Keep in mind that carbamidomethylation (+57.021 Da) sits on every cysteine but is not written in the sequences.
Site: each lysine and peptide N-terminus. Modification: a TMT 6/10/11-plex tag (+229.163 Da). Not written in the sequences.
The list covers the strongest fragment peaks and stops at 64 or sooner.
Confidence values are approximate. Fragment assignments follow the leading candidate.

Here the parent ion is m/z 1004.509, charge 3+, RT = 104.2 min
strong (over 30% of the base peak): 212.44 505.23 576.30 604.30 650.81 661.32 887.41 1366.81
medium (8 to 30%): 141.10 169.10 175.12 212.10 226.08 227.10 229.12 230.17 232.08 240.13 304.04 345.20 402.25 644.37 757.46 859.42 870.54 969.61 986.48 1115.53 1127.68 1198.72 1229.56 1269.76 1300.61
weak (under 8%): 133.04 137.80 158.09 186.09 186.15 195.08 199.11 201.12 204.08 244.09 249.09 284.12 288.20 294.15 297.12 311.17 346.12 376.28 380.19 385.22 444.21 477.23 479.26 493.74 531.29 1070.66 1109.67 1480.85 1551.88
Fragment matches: y1 (175.12), y2 (288.20), y3 (402.25), y4 (531.29), y5 (644.37), y6 (757.46), y7 (870.54), y8 (969.61), y9 (1070.66), y10 (1127.68), y11 (1198.72), y12 (1269.76), y13 (1366.81), y14 (1480.85), y15 (1551.88), b1 (345.20), b2 (505.23), b3 (604.30), b4 (661.32), b6 (887.41), b7 (986.48), b8 (1115.53), b9 (1229.56), b10 (1300.61), y1-NH3 (158.09), y3-NH3 (385.22), y10-H2O (1109.67), a2 (477.23), a3 (576.30), a6 (859.42), int PA-CO (141.10), int PA (169.10), int NA (186.09), int PE-CO (199.11), int TV (201.12), int AC-CO (204.08), int NP (212.10), int EN-H2O (226.08), int PE (227.10), int EV (229.12), int AC (232.08), int PAA (240.13), int EN (244.09), int GPE (284.12), int NAC (346.12), imm. C(cam) (133.04), cleaved tag (230.17)
Proposed peptide: DCVGPEVENACANPAAGTVILLENLR, confident, 99%
Mods: only the fixed ones | Elemental formula: C124[13C]4H212N35[15N]O43S2 | Monoisotopic mass: 3010.5055 Da | Matched intensity: 84% | Protein match: Phosphoglycerate kinase 1 (Pgk1, P09411) | Residues: 98-123 | Taxon: Mus musculus | Observed mass: 3010.505 Da | Order taken from the database: P5-E6

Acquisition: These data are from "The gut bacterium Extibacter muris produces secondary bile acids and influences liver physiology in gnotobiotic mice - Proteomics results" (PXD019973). Organism(s): Mus musculus. Mice were colonized from birth with the minimal microbiota Oligo-MM with or without Extibacter muris and fed a low-fat or high-fat diet for eight weeks. Liver proteomes were measured by TMT-labelled untargeted proteomics to assess the effect of E. muris colonization. Experimental condition: material: liver. The digestion used trypsin. Data acquired on Q Exactive HF.